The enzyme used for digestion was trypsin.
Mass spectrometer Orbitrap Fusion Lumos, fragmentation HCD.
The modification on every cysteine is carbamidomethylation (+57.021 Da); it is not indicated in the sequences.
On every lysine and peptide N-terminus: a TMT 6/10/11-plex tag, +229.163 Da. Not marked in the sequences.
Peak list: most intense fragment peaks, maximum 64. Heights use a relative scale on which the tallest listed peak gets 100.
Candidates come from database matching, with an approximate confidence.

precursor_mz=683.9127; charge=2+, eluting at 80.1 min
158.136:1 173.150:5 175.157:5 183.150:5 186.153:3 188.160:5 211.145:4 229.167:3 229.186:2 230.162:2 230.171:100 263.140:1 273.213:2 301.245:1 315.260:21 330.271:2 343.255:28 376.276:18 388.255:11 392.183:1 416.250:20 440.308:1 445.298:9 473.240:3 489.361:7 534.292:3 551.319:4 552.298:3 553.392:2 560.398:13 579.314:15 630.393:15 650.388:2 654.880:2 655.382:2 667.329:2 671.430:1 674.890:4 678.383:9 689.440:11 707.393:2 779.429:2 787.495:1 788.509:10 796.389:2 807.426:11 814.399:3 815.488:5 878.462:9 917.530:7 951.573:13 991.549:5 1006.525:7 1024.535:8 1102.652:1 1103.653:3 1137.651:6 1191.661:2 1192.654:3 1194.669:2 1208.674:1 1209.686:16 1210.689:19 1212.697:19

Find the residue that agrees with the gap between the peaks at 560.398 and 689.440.
They sit 129.042 apart, and that matches glutamate (E) (residue mass 129.043).

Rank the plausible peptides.
WYVEALK (near certain, 99%)

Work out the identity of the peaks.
{"cleaved tag": 230.171, "y1": 376.276, "a1": 388.255, "int. YVE": 392.183, "b1": 416.250, "y2": 489.361, "a2": 551.319, "y3": 560.398, "b2": 579.314, "a3": 650.388, "y4-18": 671.430, "b3": 678.383, "y4": 689.440, "a4": 779.429, "y5": 788.509, "b4": 807.426, "b5": 878.462, "y6": 951.573, "b6": 991.549}

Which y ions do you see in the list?
y1, y2, y3, y4, y5 and y6.

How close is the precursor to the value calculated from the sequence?
Calc. m/z 683.9104, error +3.4 ppm.

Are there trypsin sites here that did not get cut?
No site was missed.